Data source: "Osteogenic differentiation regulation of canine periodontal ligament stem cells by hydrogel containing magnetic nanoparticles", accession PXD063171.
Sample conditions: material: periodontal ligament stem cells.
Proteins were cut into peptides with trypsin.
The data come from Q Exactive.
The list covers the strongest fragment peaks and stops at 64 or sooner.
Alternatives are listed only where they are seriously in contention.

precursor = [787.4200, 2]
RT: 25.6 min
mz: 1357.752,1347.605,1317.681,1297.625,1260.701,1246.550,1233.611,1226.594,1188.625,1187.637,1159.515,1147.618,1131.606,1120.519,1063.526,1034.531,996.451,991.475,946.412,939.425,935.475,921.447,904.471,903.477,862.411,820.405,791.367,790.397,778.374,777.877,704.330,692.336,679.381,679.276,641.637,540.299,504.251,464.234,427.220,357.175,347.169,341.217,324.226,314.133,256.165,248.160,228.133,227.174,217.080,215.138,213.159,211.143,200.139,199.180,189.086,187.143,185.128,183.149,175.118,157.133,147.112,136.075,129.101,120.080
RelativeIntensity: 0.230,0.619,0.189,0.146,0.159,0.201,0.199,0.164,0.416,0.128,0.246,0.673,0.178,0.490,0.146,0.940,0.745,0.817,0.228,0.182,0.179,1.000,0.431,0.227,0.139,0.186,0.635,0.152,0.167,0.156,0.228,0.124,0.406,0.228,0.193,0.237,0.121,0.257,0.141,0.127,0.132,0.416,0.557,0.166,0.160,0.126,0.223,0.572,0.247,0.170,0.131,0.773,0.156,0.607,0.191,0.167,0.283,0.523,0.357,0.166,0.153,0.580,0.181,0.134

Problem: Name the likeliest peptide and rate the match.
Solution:
1. SEPLLITQDISETK (0.99)

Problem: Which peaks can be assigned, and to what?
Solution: 921.447 y8, 1034.531 y9, 1147.618 y10, 324.226 internal PLL, 679.381 y12++, 464.234 y4, 217.080 b2, 540.299 b5, 1357.752 y12, 189.086 a2, 820.405 y7, 129.101 y1-H2O, 314.133 b3, 1260.701 y11, 147.112 y1, 427.220 b4, 357.175 internal QDI, 248.160 y2, 692.336 y6
Probable second peptide in the scan: LLTSYGFIQC[Carbamidomethyl]SER (2+), giving 175.118 y1, 227.174 b2, 679.276 y5, 939.425 y7, 996.451 y8, 1159.515 y9, 1246.550 y10